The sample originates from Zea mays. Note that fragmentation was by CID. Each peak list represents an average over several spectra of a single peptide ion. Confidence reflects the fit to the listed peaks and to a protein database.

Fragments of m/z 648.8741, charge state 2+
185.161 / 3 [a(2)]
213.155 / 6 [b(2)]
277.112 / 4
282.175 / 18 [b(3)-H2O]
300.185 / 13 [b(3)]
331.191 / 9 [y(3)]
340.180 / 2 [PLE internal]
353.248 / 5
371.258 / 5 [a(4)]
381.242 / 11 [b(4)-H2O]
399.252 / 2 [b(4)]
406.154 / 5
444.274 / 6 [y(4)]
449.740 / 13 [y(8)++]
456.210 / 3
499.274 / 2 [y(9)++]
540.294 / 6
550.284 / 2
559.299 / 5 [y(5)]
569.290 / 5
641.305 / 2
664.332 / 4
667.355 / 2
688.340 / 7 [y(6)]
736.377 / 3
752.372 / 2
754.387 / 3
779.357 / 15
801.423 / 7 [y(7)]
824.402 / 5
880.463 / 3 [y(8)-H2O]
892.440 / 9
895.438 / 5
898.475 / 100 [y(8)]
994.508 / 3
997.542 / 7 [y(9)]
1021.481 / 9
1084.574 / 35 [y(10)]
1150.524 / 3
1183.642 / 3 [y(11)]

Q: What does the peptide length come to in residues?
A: Residues: 12.

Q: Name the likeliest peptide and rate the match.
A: LVSVPLEDLPSK (prob. 99%)

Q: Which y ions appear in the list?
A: y3, y4, y5, y6, y7, y8, y9, y10 and y11.

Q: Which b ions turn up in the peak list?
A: b2, b3 and b4.

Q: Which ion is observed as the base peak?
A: Identity of m/z 898.475: y(8) - the last 8 residues (PLEDLPSK), charge 1+.

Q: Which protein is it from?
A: Calcium sensing receptor, chloroplastic (B6TVL4), residues 255 to 266.